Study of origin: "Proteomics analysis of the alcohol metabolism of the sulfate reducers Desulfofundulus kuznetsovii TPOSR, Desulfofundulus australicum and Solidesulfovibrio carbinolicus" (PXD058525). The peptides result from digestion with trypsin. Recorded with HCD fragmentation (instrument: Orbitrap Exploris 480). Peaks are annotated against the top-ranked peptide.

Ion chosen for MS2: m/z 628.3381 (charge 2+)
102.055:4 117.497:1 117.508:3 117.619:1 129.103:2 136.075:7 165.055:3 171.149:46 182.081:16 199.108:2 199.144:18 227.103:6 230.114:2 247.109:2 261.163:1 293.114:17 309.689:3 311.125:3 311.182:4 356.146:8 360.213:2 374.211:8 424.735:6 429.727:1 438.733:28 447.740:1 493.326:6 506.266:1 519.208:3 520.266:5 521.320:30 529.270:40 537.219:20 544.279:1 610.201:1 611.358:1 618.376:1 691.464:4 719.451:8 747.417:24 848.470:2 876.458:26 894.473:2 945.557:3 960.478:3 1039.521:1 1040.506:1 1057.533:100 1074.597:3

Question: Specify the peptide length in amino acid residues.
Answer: Length: 11 residues.

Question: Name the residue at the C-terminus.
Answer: Tyrosine, written Y.

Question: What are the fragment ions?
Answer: 102.055 imm E | 136.075 imm Y | 171.149 a_2 | 182.081 y_1 | 199.108 internal PE-CO | 199.144 b_2 | 227.103 internal PE | 293.114 y_2-H2O | 311.125 y_2 | 311.182 internal PGR | 356.146 internal PEE | 519.208 y_4-H2O | 520.266 y_9-H2O++ | 521.320 internal PGRPI | 529.270 y_9++ | 537.219 y_4 | 618.376 internal PGRPIP | 691.464 a_7 | 719.451 b_7 | 945.557 b_9 | 960.478 y_8 | 1039.521 y_9-H2O | 1040.506 y_9-NH3 | 1057.533 y_9 | 1074.597 b_10

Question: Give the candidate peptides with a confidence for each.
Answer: VVPGRPIPEEY
P(correct): 99%

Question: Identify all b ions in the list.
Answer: b2, b7, b9 and b10.

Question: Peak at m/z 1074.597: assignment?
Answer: Ion: b_10. m/z: 1074.597. Corresponds to the first 10 residues (VVPGRPIPEE), charge 1+.

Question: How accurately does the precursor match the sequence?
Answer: The calculated value is m/z 628.3377, and the resulting error is +0.6 ppm.

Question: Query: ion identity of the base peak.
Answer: m/z 1057.533 corresponds to y_9, i.e. the last 9 residues (PGRPIPEEY), charge 1+.